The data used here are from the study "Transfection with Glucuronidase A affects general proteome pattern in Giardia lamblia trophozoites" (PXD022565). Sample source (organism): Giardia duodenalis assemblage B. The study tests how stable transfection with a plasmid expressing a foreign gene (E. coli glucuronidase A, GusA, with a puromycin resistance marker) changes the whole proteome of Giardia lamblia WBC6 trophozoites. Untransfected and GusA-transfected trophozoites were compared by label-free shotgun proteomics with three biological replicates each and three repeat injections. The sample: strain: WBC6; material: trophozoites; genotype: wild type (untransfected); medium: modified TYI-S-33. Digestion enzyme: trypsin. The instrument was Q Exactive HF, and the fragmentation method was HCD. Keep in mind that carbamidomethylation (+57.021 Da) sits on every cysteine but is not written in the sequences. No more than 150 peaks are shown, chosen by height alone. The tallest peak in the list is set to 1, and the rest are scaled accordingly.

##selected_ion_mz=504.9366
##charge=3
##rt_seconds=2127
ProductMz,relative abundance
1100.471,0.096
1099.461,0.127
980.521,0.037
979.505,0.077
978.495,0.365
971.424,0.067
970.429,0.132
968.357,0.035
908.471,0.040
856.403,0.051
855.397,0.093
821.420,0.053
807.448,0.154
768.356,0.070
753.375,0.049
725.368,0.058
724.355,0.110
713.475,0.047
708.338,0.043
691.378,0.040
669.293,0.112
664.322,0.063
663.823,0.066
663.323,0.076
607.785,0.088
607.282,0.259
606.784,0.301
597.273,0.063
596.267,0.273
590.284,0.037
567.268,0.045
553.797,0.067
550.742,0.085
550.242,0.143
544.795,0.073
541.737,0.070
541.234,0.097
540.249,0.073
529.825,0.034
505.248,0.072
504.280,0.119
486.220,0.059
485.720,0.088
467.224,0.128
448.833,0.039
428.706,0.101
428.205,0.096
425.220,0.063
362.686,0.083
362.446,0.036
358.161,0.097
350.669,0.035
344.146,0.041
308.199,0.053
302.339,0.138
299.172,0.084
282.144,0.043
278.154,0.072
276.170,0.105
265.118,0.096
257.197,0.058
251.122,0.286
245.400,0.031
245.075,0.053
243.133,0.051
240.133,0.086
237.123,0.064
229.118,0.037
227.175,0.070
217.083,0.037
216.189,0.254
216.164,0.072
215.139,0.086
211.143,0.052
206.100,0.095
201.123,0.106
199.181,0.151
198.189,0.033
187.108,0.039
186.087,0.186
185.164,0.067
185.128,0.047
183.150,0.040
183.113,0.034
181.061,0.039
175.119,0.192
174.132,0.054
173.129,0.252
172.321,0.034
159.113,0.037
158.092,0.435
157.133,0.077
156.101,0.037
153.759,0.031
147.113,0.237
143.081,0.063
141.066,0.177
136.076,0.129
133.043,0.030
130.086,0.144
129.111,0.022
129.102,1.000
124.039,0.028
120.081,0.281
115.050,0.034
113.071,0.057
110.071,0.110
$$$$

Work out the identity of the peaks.
147.113: y1+ | 278.154: y2+ | 425.220: y3+ | 540.249: y4+ | 669.293: y5+ | 768.356: y6+ | 978.495: y8+ | 553.797: y9++ | 691.378: y11++ | 544.795: b9++ | 129.102: y1-H2O+ | 130.086: y1-NH3+ | 251.122: a2+ | 120.081: immonium F | 979.505: y8+ isotope

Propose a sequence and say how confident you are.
{"MFKKPLVEDFMK": "99%"}
Further peaks fit a co-eluting peptide: NAILEDMKEYER (3+, m/z 504.24): 175.119: y1+ | 186.087: b2+ | 299.172: b3+ | 467.224: y3+ | 596.267: y4+ | 855.397: y6+ | 970.429: y7+